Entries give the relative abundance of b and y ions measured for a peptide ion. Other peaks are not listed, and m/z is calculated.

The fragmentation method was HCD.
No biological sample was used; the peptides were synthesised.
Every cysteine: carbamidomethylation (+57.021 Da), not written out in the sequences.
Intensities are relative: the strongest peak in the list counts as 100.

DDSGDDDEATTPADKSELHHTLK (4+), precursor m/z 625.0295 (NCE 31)
147.113[14] = y(1)
231.061[56] = b(2)
260.197[9] = y(2)
318.093[8] = b(3)
318.185[2] = y(5)^2
361.245[4] = y(3)
374.727[3] = y(6)^2
375.115[9] = b(4)
459.249[21] = y(12)^3
482.764[2] = y(8)^2
490.142[7] = b(5)
492.932[4] = y(13)^3
498.303[6] = y(4)
526.614[2] = y(14)^3
546.812[4] = y(9)^2
550.293[2] = y(15)^3
593.307[6] = y(16)^3
604.325[5] = y(10)^2
605.169[2] = b(6)
631.650[3] = y(17)^3
635.362[4] = y(5)
639.844[7] = y(11)^2
669.992[3] = y(18)^3
688.370[100] = y(12)^2
708.334[6] = y(19)^3
720.195[3] = b(7)
727.342[8] = y(20)^3
738.894[42] = y(13)^2
748.446[3] = y(6)
756.352[10] = y(21)^3
789.418[36] = y(14)^2
824.936[36] = y(15)^2
849.238[5] = b(8)
889.458[13] = y(16)^2
946.971[9] = y(17)^2
964.521[7] = y(8)
1004.485[5] = y(18)^2
1061.998[4] = y(19)^2
1092.616[2] = y(9)
1375.733[2] = y(12)